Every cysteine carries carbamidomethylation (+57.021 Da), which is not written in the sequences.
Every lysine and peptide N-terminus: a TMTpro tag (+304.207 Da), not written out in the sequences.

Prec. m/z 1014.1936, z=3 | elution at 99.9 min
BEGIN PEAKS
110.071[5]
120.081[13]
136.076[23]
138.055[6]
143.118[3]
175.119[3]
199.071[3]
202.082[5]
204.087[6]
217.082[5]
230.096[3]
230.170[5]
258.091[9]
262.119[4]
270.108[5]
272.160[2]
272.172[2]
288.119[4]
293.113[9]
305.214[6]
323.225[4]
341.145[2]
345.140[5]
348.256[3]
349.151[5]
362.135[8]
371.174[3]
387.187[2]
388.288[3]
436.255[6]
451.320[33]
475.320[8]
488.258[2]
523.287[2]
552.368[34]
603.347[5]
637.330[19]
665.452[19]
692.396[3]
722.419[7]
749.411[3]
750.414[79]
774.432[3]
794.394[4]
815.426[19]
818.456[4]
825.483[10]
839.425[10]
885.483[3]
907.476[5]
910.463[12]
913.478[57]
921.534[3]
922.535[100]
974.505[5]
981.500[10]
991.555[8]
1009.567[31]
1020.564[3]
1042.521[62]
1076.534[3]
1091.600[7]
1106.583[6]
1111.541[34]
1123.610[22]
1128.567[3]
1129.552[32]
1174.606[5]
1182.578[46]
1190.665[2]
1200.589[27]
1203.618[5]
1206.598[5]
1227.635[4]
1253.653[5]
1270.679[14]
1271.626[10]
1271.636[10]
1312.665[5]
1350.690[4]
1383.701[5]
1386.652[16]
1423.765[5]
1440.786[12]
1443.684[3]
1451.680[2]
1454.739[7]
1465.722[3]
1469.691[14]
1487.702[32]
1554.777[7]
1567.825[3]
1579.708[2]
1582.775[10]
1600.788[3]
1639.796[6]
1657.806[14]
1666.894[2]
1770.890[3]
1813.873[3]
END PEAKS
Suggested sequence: MSNIYESAAN(deam)TLGIFNSPCLTK
Reliability: very high, 99%
Modifications: deamidation on N10
Theoretical neutral mass: 3039.5542 Da
Precursor error: +1.6 ppm
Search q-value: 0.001
Precursor neutral mass: 3039.559 Da
Peak identities: 922.535 (y5), 750.414 (b4), 1042.521 (b6), 913.478 (b5), 1182.578 (b8-H2O), 552.368 (y2), 1111.541 (b7-H2O), 451.320 (y1), 1487.702 (b11), 1129.552 (b7), 1009.567 (y6), 1200.589 (b8), 136.076 (imm(Y)), 1123.610 (y7), 637.330 (b3), 665.452 (y3), 1386.652 (b10), 1657.806 (b13), 1270.679 (y8), 1469.691 (b11-H2O), 120.081 (imm(F)), 1440.786 (y10), 825.483 (y4), 1582.775 (b12-H2O), 1271.626 (b9), 293.113 (internal YE), 258.091 (internal PC), 991.555 (y6-H2O), 722.419 (a4), 436.255 (b1), 1639.796 (b13-H2O), 1106.583 (y7-NH3), 305.214 (tag ion), 1253.653 (y8-NH3), 1423.765 (y10-NH3), 202.082 (internal SN), 217.082 (internal ES), 349.151 (internal FNS), 270.108 (internal ESA-H2O), 345.140 (internal SAAN(deam)), 288.119 (internal ESA), 262.119 (internal FN), 1600.788 (b12), 199.071 (internal ES-H2O), 1770.890 (b14), 885.483 (y13^2), 371.174 (internal PCL), 230.096 (internal PC-CO), 272.160 (internal TLG), 387.187 (internal N(deam)TLG), 523.287 (b2)

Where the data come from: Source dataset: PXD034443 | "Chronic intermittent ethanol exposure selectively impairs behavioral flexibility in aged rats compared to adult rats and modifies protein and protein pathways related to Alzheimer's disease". Source species: Rattus norvegicus. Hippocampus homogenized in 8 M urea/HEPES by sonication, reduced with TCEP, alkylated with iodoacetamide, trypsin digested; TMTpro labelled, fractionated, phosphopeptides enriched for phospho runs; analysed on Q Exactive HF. The sample: material: hippocampus; time: young adult (8 weeks old at start); tmt mix: ethanol gavage and water gavage rats; fraction: 12. The peptides come from proteins digested with trypsin. Mass spectrometer: Q Exactive HF.